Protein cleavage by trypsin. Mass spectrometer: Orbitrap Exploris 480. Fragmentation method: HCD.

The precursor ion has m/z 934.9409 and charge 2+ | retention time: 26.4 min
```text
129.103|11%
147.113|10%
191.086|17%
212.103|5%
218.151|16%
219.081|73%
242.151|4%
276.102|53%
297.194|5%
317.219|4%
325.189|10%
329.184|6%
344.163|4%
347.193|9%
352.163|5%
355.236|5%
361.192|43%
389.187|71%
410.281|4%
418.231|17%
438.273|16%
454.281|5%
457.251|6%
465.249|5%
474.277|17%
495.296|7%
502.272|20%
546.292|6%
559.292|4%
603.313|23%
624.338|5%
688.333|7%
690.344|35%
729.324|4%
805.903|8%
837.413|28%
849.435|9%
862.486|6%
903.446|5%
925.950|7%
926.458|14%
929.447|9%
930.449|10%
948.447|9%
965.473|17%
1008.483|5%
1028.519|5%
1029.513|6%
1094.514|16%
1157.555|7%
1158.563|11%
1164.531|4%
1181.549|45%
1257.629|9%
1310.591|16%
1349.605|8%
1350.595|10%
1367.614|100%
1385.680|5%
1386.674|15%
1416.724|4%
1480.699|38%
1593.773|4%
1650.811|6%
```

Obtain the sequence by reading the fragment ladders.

Given a precursor m/z of 934.9409 and a charge of 2+, the neutral mass equals 1867.867 Da.

Beginning at water plus a proton (19.018), read the y ions from the C-terminus:
y1 147.113: +128.095 = K
y2 218.151: +71.038 = A
y3 347.193: +129.042 = E
y4 418.231: +71.038 = A
y5 546.292: +128.061 = Q
y6 603.313: +57.021 = G
y7 690.344: +87.031 = S
y8 837.413: +147.069 = F
y9 965.473: +128.060 = Q
y10 1094.514: +129.041 = E
y11 1181.549: +87.035 = S
y12 1310.591: +129.042 = E
y13 1367.614: +57.023 = G
y14 1480.699: +113.085 = L/I
y15 1593.773: +113.074 = L/I
y16 1650.811: +57.038 = G
Last y -> MH+ (whole peptide): 218.06 = a gap that could be A + M(+15.99), or M + S

b ions, from the N-terminus, starting at a proton (1.007):
b2 219.081: +218.074 = a gap that could be A + M(+15.99), or M + S
b3 276.102: +57.021 = G
b4 389.187: +113.085 = L/I
b5 502.272: +113.085 = L/I
b6 559.292: +57.020 = G
b7 688.333: +129.041 = E

Partial sequence: [218.074]GLLGESEQFSGQAEAK. Leu and Ile weigh the same, so both are written L.

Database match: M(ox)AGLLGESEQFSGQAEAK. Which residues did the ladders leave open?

M(ox)A accounts for the 218.074 gap (calc. 218.073).
Peptide mass: 1867.862 Da (calculated).

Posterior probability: 99%
Peak identities:
| m/z | ion |
|---|---|
| 129.10 | y1-H2O+ |
| 147.11 | y1+ |
| 191.09 | a2+ |
| 212.10 | b3-CH4SO+ |
| 218.15 | y2+ |
| 219.08 | b2+ |
| 242.15 | int AGL |
| 276.10 | b3+ |
| 325.19 | b4-CH4SO+ |
| 329.18 | y3-H2O+ |
| 347.19 | y3+ |
| 355.24 | int AGLL |
| 361.19 | a4+ |
| 389.19 | b4+ |
| 418.23 | y4+ |
| 438.27 | b5-CH4SO+ |
| 474.28 | a5+ |
| 495.30 | b6-CH4SO+ |
| 502.27 | b5+ |
| 546.29 | y5+ |
| 559.29 | b6+ |
| 603.31 | y6+ |
| 624.34 | b7-CH4SO+ |
| 688.33 | b7+ |
| 690.34 | y7+ |
| 837.41 | y8+ |
| 948.45 | y9-NH3+ |
| 965.47 | y9+ |
| 1094.51 | y10+ |
| 1164.53 | y11-NH3+ |
| 1181.55 | y11+ |
| 1310.59 | y12+ |
| 1349.61 | y13-H2O+ |
| 1350.60 | y13-NH3+ |
| 1367.61 | y13+ |
| 1480.70 | y14+ |
| 1593.77 | y15+ |
| 1650.81 | y16+ |
Looks chimeric with: GNPTIEVEVSLESGHSGR/2 at m/z 934.47, with y9+ 929.45, y10+ 1028.52, y11+ 1157.56, y13+ 1385.68